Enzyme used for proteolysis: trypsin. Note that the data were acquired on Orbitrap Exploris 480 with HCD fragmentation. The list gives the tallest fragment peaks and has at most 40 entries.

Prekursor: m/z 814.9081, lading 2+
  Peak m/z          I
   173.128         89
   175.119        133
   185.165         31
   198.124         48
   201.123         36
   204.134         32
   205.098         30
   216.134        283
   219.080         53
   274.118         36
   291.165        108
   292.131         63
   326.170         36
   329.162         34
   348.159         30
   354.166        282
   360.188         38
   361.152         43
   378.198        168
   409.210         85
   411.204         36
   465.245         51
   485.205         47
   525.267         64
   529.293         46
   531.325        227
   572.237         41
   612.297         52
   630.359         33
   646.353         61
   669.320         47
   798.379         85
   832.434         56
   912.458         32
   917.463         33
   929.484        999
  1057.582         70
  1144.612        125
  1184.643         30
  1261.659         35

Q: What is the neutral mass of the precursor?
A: 1627.802 Da, from (m/z − 1.00728) × 2.

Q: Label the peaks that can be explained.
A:
- y1, 175.119
- internal-SK-H2O, 198.124
- internal-SK, 216.134
- internal-MS, 219.080
- a3, 326.170
- b3, 354.166
- y8²⁺, 465.245
- b4, 485.205
- y9²⁺, 529.293
- y5, 531.325
- b5, 572.237
- y6, 646.353
- y7, 832.434
- y8-NH3, 912.458
- y8, 929.484
- y9, 1057.582
- y10, 1144.612

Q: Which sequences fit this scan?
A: (-17.03)-QELMSKPWDSGLVR
Estimated probability: 99%
Other candidates: none found

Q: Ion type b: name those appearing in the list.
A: b3, b4 and b5.

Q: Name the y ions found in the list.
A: y1, y5, y6, y7, y8, y9 and y10.